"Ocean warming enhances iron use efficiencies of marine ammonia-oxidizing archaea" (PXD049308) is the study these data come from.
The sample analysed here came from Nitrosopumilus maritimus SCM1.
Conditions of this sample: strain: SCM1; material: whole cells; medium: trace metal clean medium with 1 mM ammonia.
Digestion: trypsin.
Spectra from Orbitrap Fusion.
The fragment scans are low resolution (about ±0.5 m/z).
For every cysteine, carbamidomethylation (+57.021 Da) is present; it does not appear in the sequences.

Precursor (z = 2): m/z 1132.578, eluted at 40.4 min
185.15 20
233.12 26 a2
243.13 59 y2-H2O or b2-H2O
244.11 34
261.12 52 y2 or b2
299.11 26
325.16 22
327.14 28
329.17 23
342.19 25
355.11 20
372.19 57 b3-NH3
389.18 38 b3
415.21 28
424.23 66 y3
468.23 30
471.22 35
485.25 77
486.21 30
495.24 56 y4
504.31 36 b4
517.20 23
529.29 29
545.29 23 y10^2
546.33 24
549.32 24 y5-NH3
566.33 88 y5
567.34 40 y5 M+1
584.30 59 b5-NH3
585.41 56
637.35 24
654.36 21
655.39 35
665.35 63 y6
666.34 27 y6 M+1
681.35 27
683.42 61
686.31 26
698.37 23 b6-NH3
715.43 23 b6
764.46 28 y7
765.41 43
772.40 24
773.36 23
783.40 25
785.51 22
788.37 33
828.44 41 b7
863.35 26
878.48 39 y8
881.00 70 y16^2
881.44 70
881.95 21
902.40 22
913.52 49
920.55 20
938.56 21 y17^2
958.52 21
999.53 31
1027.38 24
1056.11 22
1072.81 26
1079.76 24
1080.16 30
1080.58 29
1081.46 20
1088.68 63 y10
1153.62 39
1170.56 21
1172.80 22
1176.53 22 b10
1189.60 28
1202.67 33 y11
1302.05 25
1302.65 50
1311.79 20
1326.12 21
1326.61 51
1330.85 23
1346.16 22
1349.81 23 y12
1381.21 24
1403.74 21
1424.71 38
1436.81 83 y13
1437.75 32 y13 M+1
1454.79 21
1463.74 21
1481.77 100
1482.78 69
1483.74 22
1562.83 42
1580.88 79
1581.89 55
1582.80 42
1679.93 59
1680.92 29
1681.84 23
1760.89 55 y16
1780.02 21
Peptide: FLQDPNISM(ox)NPLNVVAAYNK (confident)
Elemental formula: C101H158N26O31S
Monoisotopic mass: 2263.1307 Da
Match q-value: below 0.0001
Observed mass: 2263.141 Da
Stretches of unproven order: F1-Q3, P5-N6, P11-L12, Y18-K20